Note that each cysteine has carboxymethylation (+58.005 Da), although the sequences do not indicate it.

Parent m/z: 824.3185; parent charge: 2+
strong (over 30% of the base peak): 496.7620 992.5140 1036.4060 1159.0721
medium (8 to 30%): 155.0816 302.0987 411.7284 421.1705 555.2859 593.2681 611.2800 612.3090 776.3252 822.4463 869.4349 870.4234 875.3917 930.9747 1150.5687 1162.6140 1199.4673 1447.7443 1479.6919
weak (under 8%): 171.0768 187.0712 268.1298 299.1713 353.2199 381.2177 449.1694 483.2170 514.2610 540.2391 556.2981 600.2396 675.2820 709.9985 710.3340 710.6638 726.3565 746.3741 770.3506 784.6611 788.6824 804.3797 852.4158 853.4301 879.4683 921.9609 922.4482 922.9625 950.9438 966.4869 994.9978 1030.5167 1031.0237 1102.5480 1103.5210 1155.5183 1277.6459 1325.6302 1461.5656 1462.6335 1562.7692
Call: GEDFYCVTCHETK
Assignment confidence: secure, 99%
Molecular formula: C69H98N16O27S2
Calculated mass: 1646.6229 Da
Precursor error: -0.3 ppm
Bond coverage: 8 of 12
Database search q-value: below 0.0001
Fragment matches: {"514.2610": "y(4)", "675.2820": "y(5)", "776.3252": "y(6)", "875.3917": "y(7)", "1036.4060": "y(8)", "1199.4673": "y(9)", "600.2396": "y(9)²⁺", "1461.5656": "y(11)", "187.0712": "b(2)", "302.0987": "b(3)", "449.1694": "b(4)", "421.1705": "a(4)"}

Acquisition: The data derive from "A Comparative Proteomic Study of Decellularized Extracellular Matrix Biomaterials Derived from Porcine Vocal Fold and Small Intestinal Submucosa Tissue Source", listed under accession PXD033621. The sample analysed here came from Sus scrofa. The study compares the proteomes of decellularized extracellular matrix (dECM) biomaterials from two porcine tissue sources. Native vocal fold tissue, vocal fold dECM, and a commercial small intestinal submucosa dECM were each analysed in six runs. Sample conditions: material: vocal fold; treatment: decellularized. Protein digestion was performed with trypsin. Instrument | Orbitrap Fusion.